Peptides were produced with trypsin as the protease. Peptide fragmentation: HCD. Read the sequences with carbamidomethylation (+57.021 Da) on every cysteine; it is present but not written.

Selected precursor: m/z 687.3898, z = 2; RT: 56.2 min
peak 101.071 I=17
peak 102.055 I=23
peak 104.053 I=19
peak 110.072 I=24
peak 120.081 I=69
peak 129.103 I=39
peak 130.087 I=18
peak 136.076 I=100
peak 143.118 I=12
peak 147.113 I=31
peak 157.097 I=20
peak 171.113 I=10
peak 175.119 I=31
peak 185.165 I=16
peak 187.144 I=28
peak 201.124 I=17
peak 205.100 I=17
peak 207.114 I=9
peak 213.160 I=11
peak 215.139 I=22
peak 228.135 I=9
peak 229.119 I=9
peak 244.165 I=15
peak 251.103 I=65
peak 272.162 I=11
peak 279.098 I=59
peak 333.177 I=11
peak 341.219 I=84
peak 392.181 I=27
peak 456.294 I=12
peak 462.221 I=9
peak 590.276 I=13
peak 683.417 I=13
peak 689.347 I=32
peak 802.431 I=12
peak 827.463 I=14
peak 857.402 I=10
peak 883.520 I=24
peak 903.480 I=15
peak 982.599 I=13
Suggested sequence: DYLVSLGATLPPK
Probability: 99%
Next best: -
Modifications: none | Calculated mass: 1372.7602 Da | Error: +3.5 ppm | Explained intensity: 60% | Backbone bonds with an ion: 6 of 12 | Neutral mass: 1372.765 Da | Stretches of unproven order: D1-Y2, S5-L10
Marked peaks:
peak 101.071 I=17 ?
peak 102.055 I=23 ?
peak 104.053 I=19 ?
peak 110.072 I=24 ?
peak 120.081 I=69 ?
peak 129.103 I=39 y1-H2O
peak 130.087 I=18 y1-NH3
peak 136.076 I=100 imm Y
peak 143.118 I=12 int. LG-CO
peak 147.113 I=31 y1
peak 157.097 I=20 ?
peak 171.113 I=10 int. LG
peak 175.119 I=31 ?
peak 185.165 I=16 int. LV-CO
peak 187.144 I=28 int. TL-CO
peak 201.124 I=17 int. SL
peak 205.100 I=17 ?
peak 207.114 I=9 ?
peak 213.160 I=11 int. LV
peak 215.139 I=22 int. TL
peak 228.135 I=9 ?
peak 229.119 I=9 ?
peak 244.165 I=15 y2
peak 251.103 I=65 a2
peak 272.162 I=11 ?
peak 279.098 I=59 b2
peak 333.177 I=11 ?
peak 341.219 I=84 y3
peak 392.181 I=27 b3
peak 456.294 I=12 ?
peak 462.221 I=9 ?
peak 590.276 I=13 ?
peak 683.417 I=13 ?
peak 689.347 I=32 ?
peak 802.431 I=12 ?
peak 827.463 I=14 ?
peak 857.402 I=10 ?
peak 883.520 I=24 y9
peak 903.480 I=15 ?
peak 982.599 I=13 y10